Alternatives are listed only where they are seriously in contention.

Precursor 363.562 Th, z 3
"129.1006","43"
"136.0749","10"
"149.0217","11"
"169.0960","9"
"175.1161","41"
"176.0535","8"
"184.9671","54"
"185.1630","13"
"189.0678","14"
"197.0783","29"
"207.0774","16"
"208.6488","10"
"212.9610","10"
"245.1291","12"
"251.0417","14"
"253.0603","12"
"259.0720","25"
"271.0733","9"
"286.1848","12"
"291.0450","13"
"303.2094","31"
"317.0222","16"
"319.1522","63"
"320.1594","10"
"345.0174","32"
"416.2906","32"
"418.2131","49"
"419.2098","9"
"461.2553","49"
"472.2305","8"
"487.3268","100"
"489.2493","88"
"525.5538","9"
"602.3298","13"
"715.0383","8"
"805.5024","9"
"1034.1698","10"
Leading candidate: RFNALAIKR (99%)
Molecular formula: C49H85N17O11
Theoretical neutral mass: 1087.6614 Da
Share of listed intensity explained: 48%
Species: Arabidopsis thaliana
Residues the ladder does not order: R1-N3
Explained peaks: 487.33 (y4); 489.25 (b4); 461.26 (a4); 418.21 (b3); 175.12 (y1); 416.29 (y3); 303.21 (y2); 602.33 (b5); 286.18 (y2-NH3); 245.13 (b4++); 208.65 (y3++)

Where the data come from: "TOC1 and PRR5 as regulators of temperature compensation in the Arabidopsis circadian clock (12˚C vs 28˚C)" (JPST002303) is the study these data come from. Organism: Arabidopsis thaliana. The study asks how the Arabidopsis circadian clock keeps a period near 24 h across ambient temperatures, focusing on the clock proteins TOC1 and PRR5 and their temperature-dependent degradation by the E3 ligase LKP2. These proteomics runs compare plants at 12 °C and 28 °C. Digestion: trypsin. How were the spectra acquired? On Orbitrap Exploris 480, using HCD.